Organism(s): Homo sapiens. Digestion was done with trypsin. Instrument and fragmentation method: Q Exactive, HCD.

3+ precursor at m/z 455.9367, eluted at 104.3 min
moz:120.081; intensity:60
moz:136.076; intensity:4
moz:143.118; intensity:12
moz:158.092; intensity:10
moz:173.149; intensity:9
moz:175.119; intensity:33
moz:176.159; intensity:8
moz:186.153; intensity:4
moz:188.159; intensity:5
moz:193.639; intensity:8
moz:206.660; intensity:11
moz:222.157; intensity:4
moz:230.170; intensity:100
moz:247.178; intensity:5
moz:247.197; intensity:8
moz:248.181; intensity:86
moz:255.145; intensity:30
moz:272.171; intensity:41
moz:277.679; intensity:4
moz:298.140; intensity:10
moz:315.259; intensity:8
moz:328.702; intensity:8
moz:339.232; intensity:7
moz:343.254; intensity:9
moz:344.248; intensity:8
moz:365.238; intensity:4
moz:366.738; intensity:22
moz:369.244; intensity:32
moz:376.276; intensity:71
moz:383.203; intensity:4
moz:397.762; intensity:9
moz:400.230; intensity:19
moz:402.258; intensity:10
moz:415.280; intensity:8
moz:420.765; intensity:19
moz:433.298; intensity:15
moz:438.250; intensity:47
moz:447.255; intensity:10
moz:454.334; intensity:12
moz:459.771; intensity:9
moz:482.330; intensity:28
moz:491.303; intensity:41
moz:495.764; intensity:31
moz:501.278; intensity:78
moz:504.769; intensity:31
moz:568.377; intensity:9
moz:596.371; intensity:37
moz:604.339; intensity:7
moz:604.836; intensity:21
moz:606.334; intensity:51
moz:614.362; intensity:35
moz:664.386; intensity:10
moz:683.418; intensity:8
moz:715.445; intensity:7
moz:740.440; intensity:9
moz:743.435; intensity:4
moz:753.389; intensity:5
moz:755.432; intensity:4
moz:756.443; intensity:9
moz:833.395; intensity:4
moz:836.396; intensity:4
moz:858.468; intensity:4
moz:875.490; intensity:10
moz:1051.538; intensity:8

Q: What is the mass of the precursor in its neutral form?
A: 1364.788 Da, where the mass equals 3 times (m/z − 1.00728).

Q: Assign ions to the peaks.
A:
120.081	imm F
193.639	b1 2+
230.170	tag ion
376.276	y1
438.250	b5 2+
482.330	b2-NH3
491.303	y2
495.764	b6 2+
596.371	b3-NH3
606.334	y3
743.435	b4-NH3
858.468	b5-NH3
875.490	b5

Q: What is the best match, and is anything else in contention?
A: [TMT6plex]-RLNFDDK[TMT6plex] 0.95